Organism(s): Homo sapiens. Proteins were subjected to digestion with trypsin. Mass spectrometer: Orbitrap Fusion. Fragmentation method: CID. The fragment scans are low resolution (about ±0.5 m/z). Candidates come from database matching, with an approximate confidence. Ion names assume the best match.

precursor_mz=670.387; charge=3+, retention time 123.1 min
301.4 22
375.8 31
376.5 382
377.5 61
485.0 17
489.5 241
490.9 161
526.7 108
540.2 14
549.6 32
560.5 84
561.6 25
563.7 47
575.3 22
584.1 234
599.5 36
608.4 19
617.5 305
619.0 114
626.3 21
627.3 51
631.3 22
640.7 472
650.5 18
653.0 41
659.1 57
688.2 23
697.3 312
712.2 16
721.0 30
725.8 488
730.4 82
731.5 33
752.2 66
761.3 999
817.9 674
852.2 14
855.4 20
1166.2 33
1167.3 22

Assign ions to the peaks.
301.4 b1
376.5 y1
377.5 y1 M+1
489.5 y2
490.9 b7(2+)
526.7 b8(2+)
560.5 y3
561.6 y3 M+1
584.1 b9(2+)
617.5 y4
627.3 b4
631.3 b10-18(2+)
640.7 b10(2+)
697.3 b11(2+)
725.8 b12(2+)
730.4 y5
731.5 y5 M+1
752.2 b13-18(2+)
761.3 b13(2+)
817.9 b14(2+)

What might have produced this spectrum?
[TMT6plex]-APNDPQQADILGALK[TMT6plex]
Assignment confidence: confident

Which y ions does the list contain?
y1, y2, y3, y4 and y5.

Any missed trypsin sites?
No site was missed.

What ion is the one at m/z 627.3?
The peak at m/z 627.3 is the ion b4, which here means the first 4 residues (APND), charge 1+.

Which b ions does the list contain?
b1, b4, b7, b8, b9, b10, b11, b12, b13 and b14.